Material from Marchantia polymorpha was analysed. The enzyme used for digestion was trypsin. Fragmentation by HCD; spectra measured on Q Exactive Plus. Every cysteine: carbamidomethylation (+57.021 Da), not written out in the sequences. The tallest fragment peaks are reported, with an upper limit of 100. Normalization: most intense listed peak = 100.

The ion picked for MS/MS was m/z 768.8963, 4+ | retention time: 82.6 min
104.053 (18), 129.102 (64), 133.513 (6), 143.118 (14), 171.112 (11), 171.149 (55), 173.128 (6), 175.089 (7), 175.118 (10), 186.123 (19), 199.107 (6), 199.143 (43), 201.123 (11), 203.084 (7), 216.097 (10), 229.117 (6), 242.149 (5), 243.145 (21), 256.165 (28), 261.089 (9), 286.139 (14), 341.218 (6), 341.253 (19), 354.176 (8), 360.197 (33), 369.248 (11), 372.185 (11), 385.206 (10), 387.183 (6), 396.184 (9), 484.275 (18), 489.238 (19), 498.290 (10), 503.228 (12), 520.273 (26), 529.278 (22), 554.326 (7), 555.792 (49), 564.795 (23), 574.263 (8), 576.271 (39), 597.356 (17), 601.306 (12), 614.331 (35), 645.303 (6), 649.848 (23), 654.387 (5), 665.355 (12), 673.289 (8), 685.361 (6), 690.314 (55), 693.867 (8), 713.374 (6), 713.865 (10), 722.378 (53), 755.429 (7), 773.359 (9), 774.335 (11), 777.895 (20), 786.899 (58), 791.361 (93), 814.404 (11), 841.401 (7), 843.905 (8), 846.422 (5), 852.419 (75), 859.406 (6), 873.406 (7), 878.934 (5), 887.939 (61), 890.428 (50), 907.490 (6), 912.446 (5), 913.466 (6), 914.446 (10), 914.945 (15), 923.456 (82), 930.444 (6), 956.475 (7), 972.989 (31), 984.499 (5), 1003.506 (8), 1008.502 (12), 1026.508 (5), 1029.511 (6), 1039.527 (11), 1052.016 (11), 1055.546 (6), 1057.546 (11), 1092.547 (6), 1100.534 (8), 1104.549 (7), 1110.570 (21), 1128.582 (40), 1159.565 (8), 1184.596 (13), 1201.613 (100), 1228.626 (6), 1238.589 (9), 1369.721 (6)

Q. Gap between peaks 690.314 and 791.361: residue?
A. The match is threonine (T): gap 101.047, residue mass 101.048.

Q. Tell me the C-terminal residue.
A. Residue: arginine (R).

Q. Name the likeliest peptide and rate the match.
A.
1. VVGIDLGTTNSAVAAMEGGKPTIVTNSEGQR	firm, 99%

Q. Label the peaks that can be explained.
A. 175.12 y1 | 360.20 y3 | 489.24 y4 | 576.27 y5 | 690.31 y6 | 791.36 y7 | 396.18 y7++ | 890.43 y8 | 1003.51 y9 | 1104.55 y10 | 1201.61 y11 | 601.31 y11++ | 665.36 y12++ | 693.87 y13++ | 722.38 y14++ | 786.90 y15++ | 852.42 y16++ | 887.94 y17++ | 923.46 y18++ | 972.99 y19++ | 1008.50 y20++ | 1052.02 y21++ | 1159.57 y23++ | 199.14 b2 | 256.17 b3 | 369.25 b4 | 484.28 b5 | 597.36 b6 | 755.43 b8 | 1057.55 b11 | 1128.58 b12 | 1369.72 b15 | 673.29 y6-NH3 | 774.34 y7-NH3 | 387.18 y7-H2O++ | 873.41 y8-NH3 | 1184.60 y11-NH3 | 685.36 y13-NH3++ | 713.37 y14-H2O++ | 713.87 y14-NH3++ | 777.90 y15-H2O++ | 843.91 y16-NH3++ | 878.93 y17-H2O++ | 914.45 y18-H2O++ | 914.95 y18-NH3++ | 1100.53 y22-NH3++ | 1039.53 b11-H2O | 1110.57 b12-H2O | 171.15 a2 | 341.25 a4 | 143.12 internal GI-CO | 171.11 internal GI | 173.13 internal VT-CO | 175.09 internal AM-CO | 186.12 internal GK | 199.11 internal PT | 201.12 internal VT | 203.08 internal AM | 216.10 internal TN | 229.12 internal ID | 242.15 internal AVA | 243.15 internal GGK | 261.09 internal ME | 286.14 internal GID | 372.19 internal NSAV | 385.21 internal VGID | 104.05 immonium M

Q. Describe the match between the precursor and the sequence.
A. The theoretical value, m/z 768.8962, yields a relative error of +0.1 ppm.

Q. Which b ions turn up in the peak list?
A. b2, b3, b4, b5, b6, b8, b11, b12 and b15.